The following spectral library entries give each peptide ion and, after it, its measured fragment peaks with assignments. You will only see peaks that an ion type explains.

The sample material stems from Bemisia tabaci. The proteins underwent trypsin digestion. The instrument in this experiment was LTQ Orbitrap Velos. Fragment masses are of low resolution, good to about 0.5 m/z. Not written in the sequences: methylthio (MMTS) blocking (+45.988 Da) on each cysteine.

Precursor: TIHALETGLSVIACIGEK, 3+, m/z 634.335
#1 468.80 6.73 = b9 2+
#2 503.34 13.24 = b10-H2O 2+
#3 512.36 9.69 = b10 2+
#4 552.91 52.29 = b11-H2O 2+
#5 561.92 22.27 = b11 2+
#6 595.25 34.96 = y5
#7 596.29 9.59 = y5 isotope
#8 609.49 21.36 = b12-H2O 2+
#9 618.50 36.06 = b12 2+
#10 645.05 13.96 = b13-H2O 2+
#11 654.04 17.10 = b13 2+
#12 666.32 51.42 = y6
#13 667.32 12.60 = y6 isotope
#14 719.51 8.91 = b14-H2O 2+
#15 779.32 100.00 = y7
#16 780.37 26.39 = y7 isotope
#17 813.50 13.34 = b16 2+
#18 878.23 26.59 = b17 2+ or y8
#19 936.48 10.90 = b9
#20 965.32 10.39 = y9
Estimated probability: 99%

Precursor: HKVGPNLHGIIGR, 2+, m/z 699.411
#1 248.26 13.13 = b2-H2O
#2 266.27 13.18 = b2
#3 422.33 3.58 = b4
#4 515.32 11.19 = y5
#5 517.41 8.11 = y10 2+
#6 566.91 19.41 = y11 2+
#7 631.04 74.37 = y12 2+
#8 652.39 12.95 = y6
#9 653.39 3.96 = y6 isotope
#10 690.22 32.01 = prec-H2O 2+
#11 746.41 6.19 = b7
#12 765.44 3.96 = y7
#13 883.40 7.87 = b8
#14 976.43 20.80 = y9
#15 977.51 10.01 = y9 isotope
#16 1033.42 74.46 = y10
#17 1034.41 37.84 = y10 isotope
#18 1053.44 5.23 = b10
#19 1132.49 100.00 = y11
#20 1133.46 52.20 = y11 isotope
#21 1166.55 4.14 = b11
Estimated probability: 99%

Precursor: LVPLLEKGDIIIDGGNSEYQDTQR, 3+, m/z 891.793
#1 519.23 10.14 = y4
#2 647.32 10.33 = y5
#3 710.47 4.78 = b13 2+
#4 741.93 9.12 = y13 2+
#5 810.34 17.30 = y6
#6 811.43 7.86 = y6 isotope
#7 821.12 100.00 = y22 3+
#8 824.62 5.26 = b16 2+
#9 867.79 10.59 = b17 2+
#10 923.92 11.09 = b18-NH3 2+ or b18-H2O 2+
#11 932.96 8.03 = b18 2+
#12 939.37 12.23 = y7
#13 941.17 4.87 = y17 2+
#14 1014.12 13.28 = b19 2+
#15 1026.31 10.31 = y8
#16 1078.26 21.58 = b20 2+
#17 1186.20 5.90 = b22 2+
#18 1191.63 10.39 = b11
#19 1192.67 5.58 = b11 isotope
#20 1222.23 8.07 = y22-H2O 2+
#21 1231.10 28.71 = y22 2+
#22 1250.27 7.46 = b23 2+
#23 1304.66 7.35 = b12
#24 1305.55 5.74 = b12 isotope
Estimated probability: 99%

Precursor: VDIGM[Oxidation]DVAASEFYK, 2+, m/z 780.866
#1 457.37 11.75 = y3
#2 504.24 3.28 = a5
#3 532.19 12.96 = b5
#4 586.26 12.43 = y4
#5 587.28 4.00 = y4 isotope
#6 629.31 6.10 = b6-H2O
#7 647.33 14.14 = b6
#8 673.56 100.00 = y5 or y12 2+
#9 718.33 6.38 = a7
#10 728.35 5.77 = b7-H2O
#11 744.33 37.77 = y6
#12 745.32 9.55 = y6 isotope
#13 746.30 27.56 = b7
#14 747.38 5.46 = b7 isotope
#15 771.62 26.32 = prec-H2O 2+
#16 799.34 2.39 = b8-H2O
#17 815.37 82.13 = y7
#18 816.38 26.59 = y7 isotope
#19 870.45 3.86 = b9-H2O
#20 888.32 16.14 = b9
#21 889.40 4.01 = b9 isotope
#22 914.40 17.72 = y8
#23 915.46 7.17 = y8 isotope
#24 957.45 2.90 = b10-H2O
#25 975.33 7.25 = b10
#26 976.29 3.80 = b10 isotope
#27 1029.31 31.32 = y9
#28 1030.45 14.48 = y9 isotope
#29 1104.26 4.46 = b11
#30 1176.39 10.62 = y10
#31 1177.45 7.70 = y10 isotope
#32 1233.37 44.87 = y11
#33 1234.36 21.01 = y11 isotope
#34 1251.41 7.33 = b12
#35 1414.40 3.06 = b13
Estimated probability: 99%